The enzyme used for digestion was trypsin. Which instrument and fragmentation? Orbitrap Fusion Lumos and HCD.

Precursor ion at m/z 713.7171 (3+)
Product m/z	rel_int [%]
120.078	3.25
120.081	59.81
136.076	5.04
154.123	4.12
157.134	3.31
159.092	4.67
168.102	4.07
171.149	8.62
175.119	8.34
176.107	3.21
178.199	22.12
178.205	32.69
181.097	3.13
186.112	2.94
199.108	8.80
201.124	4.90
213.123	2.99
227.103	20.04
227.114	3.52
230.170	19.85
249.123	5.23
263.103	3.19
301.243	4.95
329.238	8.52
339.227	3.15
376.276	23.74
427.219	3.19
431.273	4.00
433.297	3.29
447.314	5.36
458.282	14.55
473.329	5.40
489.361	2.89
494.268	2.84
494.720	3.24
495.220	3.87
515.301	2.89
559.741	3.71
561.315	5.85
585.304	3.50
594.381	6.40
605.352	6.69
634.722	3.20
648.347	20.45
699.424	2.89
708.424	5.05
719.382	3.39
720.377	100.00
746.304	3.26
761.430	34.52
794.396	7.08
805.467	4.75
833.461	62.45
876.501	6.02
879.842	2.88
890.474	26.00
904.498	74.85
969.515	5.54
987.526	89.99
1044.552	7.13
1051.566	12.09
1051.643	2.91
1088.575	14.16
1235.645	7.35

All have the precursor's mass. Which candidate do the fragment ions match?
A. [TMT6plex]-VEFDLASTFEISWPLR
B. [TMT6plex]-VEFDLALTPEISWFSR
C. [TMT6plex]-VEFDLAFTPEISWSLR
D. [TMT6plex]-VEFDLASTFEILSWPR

C, that is, [TMT6plex]-VEFDLAFTPEISWSLR.

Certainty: 0.99
Peak identities:
175.119: y1
561.315: y4
648.347: y5
761.430: y6
890.474: y7
987.526: y8
494.268: y8²⁺
1088.575: y9
1235.645: y10
329.238: b1
458.282: b2
605.352: b3
720.377: b4
833.461: b5
904.498: b6
1051.566: b7
969.515: y8-H2O
301.243: a1
805.467: a5
876.501: a6
181.097: int. TP-H2O
199.108: int. TP
201.124: int. IS
227.103: int. PE
249.123: int. FT
263.103: int. FD
427.219: int. PEIS
120.081: Imm-F
159.092: Imm-W
230.170: intact tag